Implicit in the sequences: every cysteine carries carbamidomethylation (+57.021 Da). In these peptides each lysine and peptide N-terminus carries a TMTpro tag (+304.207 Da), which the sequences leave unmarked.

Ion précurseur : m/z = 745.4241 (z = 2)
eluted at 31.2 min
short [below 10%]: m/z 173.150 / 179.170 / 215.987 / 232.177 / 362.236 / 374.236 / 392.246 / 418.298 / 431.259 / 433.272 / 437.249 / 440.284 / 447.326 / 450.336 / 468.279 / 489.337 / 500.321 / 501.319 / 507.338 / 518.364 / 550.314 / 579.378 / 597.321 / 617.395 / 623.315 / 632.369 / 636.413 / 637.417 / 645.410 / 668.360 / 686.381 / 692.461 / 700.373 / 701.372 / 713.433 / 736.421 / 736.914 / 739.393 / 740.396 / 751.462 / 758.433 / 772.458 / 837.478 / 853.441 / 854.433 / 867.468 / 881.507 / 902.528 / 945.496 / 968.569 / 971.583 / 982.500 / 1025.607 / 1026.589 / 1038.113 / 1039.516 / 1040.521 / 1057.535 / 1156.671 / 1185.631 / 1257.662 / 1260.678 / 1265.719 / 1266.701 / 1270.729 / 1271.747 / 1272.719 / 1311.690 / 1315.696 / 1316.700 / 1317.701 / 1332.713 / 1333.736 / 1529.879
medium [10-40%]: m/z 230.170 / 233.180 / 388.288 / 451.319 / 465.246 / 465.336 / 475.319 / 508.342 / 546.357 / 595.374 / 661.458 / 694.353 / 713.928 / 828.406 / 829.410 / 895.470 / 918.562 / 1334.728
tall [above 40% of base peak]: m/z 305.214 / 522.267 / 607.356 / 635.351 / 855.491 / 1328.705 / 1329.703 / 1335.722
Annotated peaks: 451.32 (y1) | 508.34 (y2) | 595.37 (y3) | 758.43 (y4) | 855.49 (y5) | 968.57 (y6) | 465.25 (b1) | 522.27 (b2) | 635.35 (b3) | 895.47 (b5) | 982.50 (b6) | 1039.52 (b7) | 837.48 (y5-H2O) | 437.25 (a1) | 607.36 (a3) | 867.47 (a5) | 736.42 (parent-H2O^2+) | 736.91 (parent-NH3^2+) | 305.21 (tag ion)
Possible sequences:
- CGLPYSGK [99%]
Mods: only the fixed ones
Chemical formula: C54[13C]14H110N12[15N]4O18S
Monoisotopic mass: 1488.8256 Da
Intensity explained: 37%
Cleavages seen: 7 of 7
Source protein: Protein KTI12 homolog (KTI12, Q96EK9)
Protein positions: 7-14
Peptide ends: one end was not made by the enzyme
Residues the ladder does not order: none

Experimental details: The sample was prepared from Homo sapiens. Proteins were cut into peptides with trypsin. Instrument = Q Exactive HF; fragmentation = HCD.